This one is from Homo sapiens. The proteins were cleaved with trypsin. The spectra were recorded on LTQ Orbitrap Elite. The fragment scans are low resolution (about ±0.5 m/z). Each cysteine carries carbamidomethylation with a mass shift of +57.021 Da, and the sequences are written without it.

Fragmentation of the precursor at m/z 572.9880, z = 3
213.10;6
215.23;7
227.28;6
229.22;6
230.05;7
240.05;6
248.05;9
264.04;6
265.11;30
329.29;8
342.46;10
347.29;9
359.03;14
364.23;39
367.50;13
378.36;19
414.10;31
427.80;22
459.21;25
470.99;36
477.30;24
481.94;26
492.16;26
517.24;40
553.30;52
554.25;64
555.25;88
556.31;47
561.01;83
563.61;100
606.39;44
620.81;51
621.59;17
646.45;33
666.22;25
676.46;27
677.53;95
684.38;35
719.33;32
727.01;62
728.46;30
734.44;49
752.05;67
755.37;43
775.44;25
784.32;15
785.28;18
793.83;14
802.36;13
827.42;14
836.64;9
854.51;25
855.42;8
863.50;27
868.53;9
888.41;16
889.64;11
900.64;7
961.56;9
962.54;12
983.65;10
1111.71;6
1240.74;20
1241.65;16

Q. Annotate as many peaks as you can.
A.
- y2 +NK(+4.03), 265.11
- y3 +V, 364.23
- y4 +L, 477.30
- y5 +E, 606.39
- y6 +Q, 734.44
- y7 +E, 863.50
- y8 +V, 962.54
- y8(2+), 481.94
- y9(2+) +A, 517.24
- y14(2+), 752.05
- y15(2+) +T, 802.36
- b2 +LT, 215.23
- b6, 553.30
- b7 +M, 684.38
- b8 +A, 755.37
- b8(2+), 378.36
- b9 +V, 854.51
- b9(2+), 427.80
- b10 +E, 983.65
- b10(2+), 492.16
- b11 +Q, 1111.71
- b12 +E, 1240.74
- b12(2+), 620.81
- b13(2+) +L, 677.53
- b14(2+) +V, 727.01
- b15(2+) +N, 784.32
- y2-NH3, 248.05
- y3-NH3, 347.29
- b9 isotope, 855.42
- b12 isotope, 1241.65

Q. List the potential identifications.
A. LTGPALMAVEQELVNK(+4.03), 0.99

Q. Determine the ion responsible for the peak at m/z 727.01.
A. The m/z 727.01 peak is b14(2+), meaning the first 14 residues (LTGPALMAVEQELV), charge 2+.

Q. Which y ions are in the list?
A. y2, y3, y4, y5, y6, y7, y8, y9, y14 and y15.